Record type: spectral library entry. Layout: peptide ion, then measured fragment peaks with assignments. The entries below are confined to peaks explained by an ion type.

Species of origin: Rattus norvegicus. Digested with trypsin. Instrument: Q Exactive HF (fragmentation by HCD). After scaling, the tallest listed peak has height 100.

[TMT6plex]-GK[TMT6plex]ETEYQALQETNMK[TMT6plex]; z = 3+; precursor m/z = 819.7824
101.072=6.0% <immonium Q>;136.076=7.6% <immonium Y>;
230.171=34.3% <tag ion>;376.276=44.5% <y1>;
387.251=5.1% <b3^2+>;437.777=4.1% <b4^2+>;
502.295=18.2% <b5^2+>;507.317=20.9% <y2>;
583.827=20.7% <b6^2+>;621.362=30.0% <y3>;
647.858=72.1% <b7^2+>;683.376=100.0% <b8^2+>;
722.409=48.6% <y4>;739.920=54.4% <b9^2+>;
803.947=40.0% <b10^2+>;813.772=16.0% <p-18^3+>;
814.106=49.0% <p-17^3+>;833.448=6.5% <y5-18>;
851.451=52.0% <y5>;868.471=27.0% <b11^2+>;
909.996=5.1% <b12-18^2+>;919.003=6.8% <b12^2+>;
962.482=13.1% <y6-17>;976.023=6.8% <b13^2+>;
979.509=41.0% <y6>;1003.584=5.4% <b5>;
1092.597=20.4% <y7>;1163.633=20.2% <y8>;
1166.655=5.8% <b6>;1294.718=9.4% <b7>;
1365.760=7.0% <b8>;1478.843=8.3% <b9>
Confidence: 0.99

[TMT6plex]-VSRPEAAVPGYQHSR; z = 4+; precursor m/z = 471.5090
101.072=15.9% <immonium Q>;110.072=80.0% <immonium H>;
112.087=4.0% <immonium R-17>;136.076=100.0% <immonium Y>;
155.081=11.5% <internal-PG>;158.092=4.0% <y1-17>;
175.119=39.1% <y1>;200.110=12.4% <y3^2+>;
225.100=3.6% <internal-HS>;230.171=24.8% <tag ion>;
255.133=8.2% <y4-18^2+>;255.627=7.0% <y4-17^2+>;
262.152=25.2% <y2>;286.689=4.0% <b3^2+>;
382.182=3.2% <y3-17>;399.210=50.1% <y3>;
399.736=5.1% <b5^2+>;414.191=4.5% <y7-17^2+>;
422.709=15.0% <y7^2+>;435.255=8.5% <b6^2+>;
509.258=4.5% <y4-18>;510.243=16.3% <y4-17>;
520.309=67.0% <b8^2+>;527.269=35.7% <y4>;
568.835=4.0% <b9^2+>;597.348=72.5% <b10^2+>;
678.879=11.5% <b11^2+>;690.329=10.5% <y5>;
730.322=6.5% <y6-17>;742.903=4.2% <b12^2+>;
747.351=20.7% <y6>;844.406=17.2% <y7>;
940.546=5.7% <b7>;1039.601=8.5% <b8>
Confidence: 0.99